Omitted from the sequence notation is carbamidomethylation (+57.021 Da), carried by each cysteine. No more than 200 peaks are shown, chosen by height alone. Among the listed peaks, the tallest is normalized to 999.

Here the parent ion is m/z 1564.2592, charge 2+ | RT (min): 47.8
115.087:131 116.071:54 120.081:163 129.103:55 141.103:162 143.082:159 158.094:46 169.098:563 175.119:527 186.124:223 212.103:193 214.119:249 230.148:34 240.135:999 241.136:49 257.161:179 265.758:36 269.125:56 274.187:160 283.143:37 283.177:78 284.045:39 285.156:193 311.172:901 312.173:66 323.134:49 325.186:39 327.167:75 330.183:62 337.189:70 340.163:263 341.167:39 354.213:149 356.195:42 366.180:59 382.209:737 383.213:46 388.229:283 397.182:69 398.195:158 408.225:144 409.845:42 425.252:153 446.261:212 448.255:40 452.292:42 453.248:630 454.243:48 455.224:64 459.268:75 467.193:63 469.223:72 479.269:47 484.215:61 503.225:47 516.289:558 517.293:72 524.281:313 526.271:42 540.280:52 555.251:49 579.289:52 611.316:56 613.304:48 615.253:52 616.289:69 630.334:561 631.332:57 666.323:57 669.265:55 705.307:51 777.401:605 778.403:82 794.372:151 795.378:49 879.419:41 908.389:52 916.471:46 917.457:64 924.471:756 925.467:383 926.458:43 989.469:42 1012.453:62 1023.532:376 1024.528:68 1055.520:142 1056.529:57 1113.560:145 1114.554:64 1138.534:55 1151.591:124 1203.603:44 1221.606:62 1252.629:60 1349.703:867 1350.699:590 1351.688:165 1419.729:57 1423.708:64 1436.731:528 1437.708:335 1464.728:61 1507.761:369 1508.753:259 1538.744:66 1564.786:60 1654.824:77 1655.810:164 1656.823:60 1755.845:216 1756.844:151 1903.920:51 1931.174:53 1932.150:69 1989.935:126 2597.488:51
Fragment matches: y1+ at 175.119, y2+ at 274.187, y3+ at 388.229, y4+ at 459.268, y5+ at 516.289, y6+ at 630.334, y7+ at 777.401, y8+ at 924.471, y9+ at 1023.532, y10+ at 1151.591, y11+ at 1252.629, y12+ at 1349.703, y13+ at 1436.731, y14+ at 1507.761, y15+ at 1654.824, b2+ at 143.082, b3+ at 214.119, b4+ at 311.172, b5+ at 382.209, b6+ at 453.248, b7+ at 524.281, b8+ at 611.316, b13+ at 1138.534, y1-NH3+ at 158.094, y2-NH3+ at 257.161, y6-NH3+ at 613.304, b12-H2O+ at 989.469, a2+ at 115.087, a3+ at 186.124, a4+ at 283.177, a5+ at 354.213, a6+ at 425.252, int AP-CO at 141.103, int AP at 169.098, int PN at 212.103, int AAP at 240.135, int GPN at 269.125, int ANV at 285.156, int PTQ at 327.167, int PNQ at 340.163, int GPNQ at 397.182, int PAAASG at 455.224, int MSFT at 467.193, int PNQMSF at 705.307, F immonium at 120.081, int AAP M+1 at 241.136, b4+ M+1 at 312.173, int PNQ M+1 at 341.167, b5+ M+1 at 383.213, y5+ M+1 at 517.293, y6+ M+1 at 631.332, y7+ M+1 at 778.403, y8+ M+1 at 925.467, y9+ M+1 at 1024.528, y12+ M+1 at 1350.699, y14+ M+1 at 1508.753
Match: AAAPAAASGPNQMSFTFASPTQVFFNGANVR (confident)
Modified residues: none
Precursor mass error: +1.8 ppm
Bond coverage: 23 of 30
Protein: ATP synthase F(1) complex subunit delta, mitochondrial (ATP5F1D, P30049)
Taxon: Homo sapiens

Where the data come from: In terms of species, the sample is from Homo sapiens. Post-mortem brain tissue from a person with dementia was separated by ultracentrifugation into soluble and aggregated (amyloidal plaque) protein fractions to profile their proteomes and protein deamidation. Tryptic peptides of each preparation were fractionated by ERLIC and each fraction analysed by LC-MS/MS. Sample details: run type: fraction series; material: post-mortem brain tissue; clinical group: dementia; fraction: ERLIC fraction 04. For these spectra the fragmentation method was HCD.